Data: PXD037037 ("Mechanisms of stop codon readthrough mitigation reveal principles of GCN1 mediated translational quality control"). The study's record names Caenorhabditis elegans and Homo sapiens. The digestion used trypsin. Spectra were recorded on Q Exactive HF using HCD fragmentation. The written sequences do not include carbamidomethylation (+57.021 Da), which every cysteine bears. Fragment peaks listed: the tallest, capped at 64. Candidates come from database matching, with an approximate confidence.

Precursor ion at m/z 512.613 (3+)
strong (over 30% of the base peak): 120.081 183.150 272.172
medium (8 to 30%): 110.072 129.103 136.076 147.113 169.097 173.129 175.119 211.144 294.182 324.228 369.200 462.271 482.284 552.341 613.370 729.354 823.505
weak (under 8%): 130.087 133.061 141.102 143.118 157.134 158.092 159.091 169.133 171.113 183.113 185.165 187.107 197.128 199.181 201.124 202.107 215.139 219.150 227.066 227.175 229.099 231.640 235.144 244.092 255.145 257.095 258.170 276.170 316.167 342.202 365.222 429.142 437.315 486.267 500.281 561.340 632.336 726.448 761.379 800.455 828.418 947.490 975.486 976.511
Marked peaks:
ion	m/z
y1	147.113
y2	294.182
y3	365.222
y3++	183.113
y4	462.271
y4++	231.640
y5	561.340
b2	244.092
b6	729.354
b7	828.418
b8	975.486
y1-H2O	129.103
y1-NH3	130.087
y2-H2O	276.170
b2-NH3	227.066
a8	947.490
int PAF	316.167
int LRTD	486.267
imm(F)	120.081
Candidate sequences: {"DQLRTDVFVPAFK": "99%"}
Calculated mass: 1534.8144 Da | Share of listed intensity explained: 30% | Cleavages seen: 8 of 12 | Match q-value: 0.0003 | Precursor neutral mass: 1534.817 Da